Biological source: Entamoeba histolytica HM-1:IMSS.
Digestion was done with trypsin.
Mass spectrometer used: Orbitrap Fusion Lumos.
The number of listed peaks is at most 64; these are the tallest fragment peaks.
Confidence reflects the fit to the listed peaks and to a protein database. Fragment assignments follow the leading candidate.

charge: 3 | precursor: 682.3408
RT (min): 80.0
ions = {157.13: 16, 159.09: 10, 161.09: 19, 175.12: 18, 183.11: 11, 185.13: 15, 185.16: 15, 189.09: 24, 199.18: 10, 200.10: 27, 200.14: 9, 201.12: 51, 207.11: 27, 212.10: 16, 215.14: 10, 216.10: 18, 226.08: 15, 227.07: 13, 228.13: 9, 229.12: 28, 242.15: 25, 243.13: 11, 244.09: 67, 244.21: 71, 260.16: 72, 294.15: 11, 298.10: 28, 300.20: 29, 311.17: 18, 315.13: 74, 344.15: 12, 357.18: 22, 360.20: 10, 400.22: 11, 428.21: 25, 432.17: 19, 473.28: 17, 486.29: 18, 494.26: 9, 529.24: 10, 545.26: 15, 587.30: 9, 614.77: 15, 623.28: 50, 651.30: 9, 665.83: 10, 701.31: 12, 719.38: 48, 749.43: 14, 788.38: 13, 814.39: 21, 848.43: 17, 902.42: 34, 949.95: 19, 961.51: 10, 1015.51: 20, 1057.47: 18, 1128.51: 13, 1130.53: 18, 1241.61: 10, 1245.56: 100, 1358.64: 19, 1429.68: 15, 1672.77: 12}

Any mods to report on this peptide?
No.

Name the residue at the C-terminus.
Glutamine, Q.

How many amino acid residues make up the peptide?
Its length is 18 residues.

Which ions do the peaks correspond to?
161.09: a2
189.09: b2
242.15: y2-H2O
243.13: y2-NH3
260.16: y2
315.13: int(AQD)
344.15: int(IDD)
357.18: int(NEL)
428.21: int(DIAQ)
432.17: b4
545.26: b5
614.77: b11-NH3++
623.28: b11++
788.38: b7
902.42: b8
1015.51: b9
1130.53: b10
1245.56: b11
1358.64: b12
1429.68: b13
1672.77: b15

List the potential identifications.
STNELKDNIDDIAQDIIQ (prob. 99%)

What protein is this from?
Mucin-2, putative (EHI_173410, C4M6H8), residues 534 to 551.

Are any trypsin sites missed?
1; cleavage was missed after K6.

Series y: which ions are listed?
y2.